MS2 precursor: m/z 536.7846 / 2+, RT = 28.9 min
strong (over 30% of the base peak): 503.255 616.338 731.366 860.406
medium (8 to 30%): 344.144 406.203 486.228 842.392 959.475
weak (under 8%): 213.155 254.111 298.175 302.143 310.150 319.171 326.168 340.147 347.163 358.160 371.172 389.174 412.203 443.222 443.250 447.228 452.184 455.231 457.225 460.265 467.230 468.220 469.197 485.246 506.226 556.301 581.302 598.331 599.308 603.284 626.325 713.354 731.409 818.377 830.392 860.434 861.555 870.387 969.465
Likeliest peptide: LVEDLPSSGR
How sure: firm
Modified residues: none; Elemental formula: C45H77N13O17; Error: -1.3 ppm; Intensity explained: 90%; Backbone bonds with an ion: 7 of 9; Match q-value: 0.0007; Source protein: Galectin-3-binding protein A-like (LOC113047550, A0A6P6JXY7); Observed mass: 1071.555 Da
Peaks accounted for: 319.17: y3, 406.20: y4, 503.26: y5, 616.34: y6, 731.37: y7, 860.41: y8, 959.48: y9, 457.23: b4, 302.14: y3-17, 389.17: y4-17, 485.25: y5-18, 486.23: y5-17, 598.33: y6-18, 599.31: y6-17, 713.35: y7-18, 842.39: y8-18, 298.18: internal LPS, 326.17: internal DLP, 340.15: internal EDL-18, 344.14: internal VED, 358.16: internal EDL

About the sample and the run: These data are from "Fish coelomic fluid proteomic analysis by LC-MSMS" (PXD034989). Protease: trypsin. Instrument: timsTOF Pro.